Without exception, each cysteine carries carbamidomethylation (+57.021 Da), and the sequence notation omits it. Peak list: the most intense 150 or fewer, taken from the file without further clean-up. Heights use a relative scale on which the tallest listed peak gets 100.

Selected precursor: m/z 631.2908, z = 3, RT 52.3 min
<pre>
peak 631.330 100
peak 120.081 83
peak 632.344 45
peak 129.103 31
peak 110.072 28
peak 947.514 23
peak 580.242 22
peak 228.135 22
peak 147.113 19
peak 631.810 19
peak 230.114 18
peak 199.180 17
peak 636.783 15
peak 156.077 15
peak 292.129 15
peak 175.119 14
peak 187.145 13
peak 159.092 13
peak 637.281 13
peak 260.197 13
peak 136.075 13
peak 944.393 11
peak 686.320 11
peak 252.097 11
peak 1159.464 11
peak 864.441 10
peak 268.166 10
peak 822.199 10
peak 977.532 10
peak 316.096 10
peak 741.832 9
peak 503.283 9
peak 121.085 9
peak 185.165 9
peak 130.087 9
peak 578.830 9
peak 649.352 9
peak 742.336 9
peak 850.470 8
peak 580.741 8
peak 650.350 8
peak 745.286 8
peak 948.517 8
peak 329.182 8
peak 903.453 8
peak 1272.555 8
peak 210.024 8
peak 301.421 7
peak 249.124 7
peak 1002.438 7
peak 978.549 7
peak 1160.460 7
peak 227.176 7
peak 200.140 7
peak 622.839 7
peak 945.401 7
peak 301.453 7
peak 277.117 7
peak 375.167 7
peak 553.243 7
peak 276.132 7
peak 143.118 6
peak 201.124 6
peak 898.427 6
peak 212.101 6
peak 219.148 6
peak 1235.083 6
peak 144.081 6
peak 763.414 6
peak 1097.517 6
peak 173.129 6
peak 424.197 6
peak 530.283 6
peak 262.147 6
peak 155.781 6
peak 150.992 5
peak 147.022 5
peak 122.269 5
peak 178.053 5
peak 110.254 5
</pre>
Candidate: SGFTQVLSQAQSHDYSH
Chance of being right: 0.90
PTMs: none
Precursor error: +0.5 ppm
Share of listed intensity explained: 33%
Cleavages seen: 7 of 16
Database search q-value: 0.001
From protein: N-acetyl-D-glucosamine kinase (nagk, A0A0R4IUJ5)
Taxon: Danio rerio
Observed mass: 1890.851 Da
Peptide ends: one end was not made by the enzyme
Marked peaks: 120.08: immonium F, 110.07: immonium H, 580.24: y10++, 636.78: y11++, 156.08: y1, 292.13: b3, 637.28: y11++ isotope, 136.08: immonium Y, 944.39: y8, 686.32: y12++, 252.10: y4-H2O++, 1159.46: y10, 741.83: y13-NH3++, 121.09: immonium F isotope, 742.34: y13-NH3++ isotope, 580.74: y10++ isotope, 745.29: y6, 329.18: int(TQV), 1272.56: y11, 1160.46: y10 isotope, 945.40: y8 isotope, 375.17: b4-H2O

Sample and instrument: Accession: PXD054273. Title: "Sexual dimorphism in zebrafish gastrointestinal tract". Sample: Danio rerio. Experimental condition: material: gastrointestinal tract. Digestion was done with trypsin. The fragmentation method was HCD, and the measurements were made on Q Exactive HF.